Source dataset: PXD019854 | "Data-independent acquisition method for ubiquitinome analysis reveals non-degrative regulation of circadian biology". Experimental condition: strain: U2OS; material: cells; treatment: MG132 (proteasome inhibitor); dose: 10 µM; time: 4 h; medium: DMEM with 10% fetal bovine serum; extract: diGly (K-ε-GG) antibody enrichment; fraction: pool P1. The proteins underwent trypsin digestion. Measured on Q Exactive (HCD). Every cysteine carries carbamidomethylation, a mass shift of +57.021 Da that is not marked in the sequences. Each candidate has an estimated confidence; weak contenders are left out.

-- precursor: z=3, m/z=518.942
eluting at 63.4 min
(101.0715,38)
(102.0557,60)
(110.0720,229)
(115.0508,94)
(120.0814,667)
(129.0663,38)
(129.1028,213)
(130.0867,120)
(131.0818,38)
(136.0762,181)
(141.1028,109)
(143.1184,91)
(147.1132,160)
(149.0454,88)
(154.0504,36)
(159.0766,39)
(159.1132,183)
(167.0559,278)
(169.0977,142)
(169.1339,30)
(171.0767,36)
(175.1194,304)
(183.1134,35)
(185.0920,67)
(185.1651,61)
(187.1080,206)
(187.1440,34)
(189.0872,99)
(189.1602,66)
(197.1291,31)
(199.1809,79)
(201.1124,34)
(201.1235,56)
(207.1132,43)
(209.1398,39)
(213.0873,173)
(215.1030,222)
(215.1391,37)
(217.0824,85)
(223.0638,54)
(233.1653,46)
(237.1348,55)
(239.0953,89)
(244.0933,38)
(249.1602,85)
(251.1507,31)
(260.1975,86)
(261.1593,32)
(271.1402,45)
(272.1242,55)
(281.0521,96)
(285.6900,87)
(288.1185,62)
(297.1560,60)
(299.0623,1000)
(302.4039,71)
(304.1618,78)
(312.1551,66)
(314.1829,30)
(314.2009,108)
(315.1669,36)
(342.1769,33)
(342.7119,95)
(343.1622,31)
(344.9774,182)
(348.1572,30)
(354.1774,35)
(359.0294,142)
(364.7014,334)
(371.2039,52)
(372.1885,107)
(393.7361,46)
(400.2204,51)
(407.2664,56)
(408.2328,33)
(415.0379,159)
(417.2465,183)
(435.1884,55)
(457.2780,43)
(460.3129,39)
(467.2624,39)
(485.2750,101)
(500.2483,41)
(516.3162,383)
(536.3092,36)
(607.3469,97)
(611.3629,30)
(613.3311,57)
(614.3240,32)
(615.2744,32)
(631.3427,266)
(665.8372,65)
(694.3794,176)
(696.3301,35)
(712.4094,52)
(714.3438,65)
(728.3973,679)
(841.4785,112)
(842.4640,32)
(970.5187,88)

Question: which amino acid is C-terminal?
Arginine, R.

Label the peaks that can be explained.
175.1194: y1+
304.1618: y2+
417.2465: y3+
516.3162: y4+
631.3427: y5+
728.3973: y6+
364.7014: y6++
841.4785: y7+
970.5187: y8+
215.1030: b2+
272.1242: b3+
343.1622: b4+
714.3438: b6+
400.2204: y3-NH3+
613.3311: y5-H2O+
696.3301: b6-H2O+
187.1080: a2+
315.1669: a4+
244.0933: internal-DGA
312.1551: internal-PDV
371.2039: internal-GAK[+114.0429]
467.2624: internal-K[+114.0429]EL-H2O
485.2750: internal-K[+114.0429]EL
500.2483: internal-GAK[+114.0429]E
102.0557: E immonium

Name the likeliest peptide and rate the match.
VDGAK[+114.0429]ELPDVLER (prob. 99%)

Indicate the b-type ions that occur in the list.
b2, b3, b4 and b6.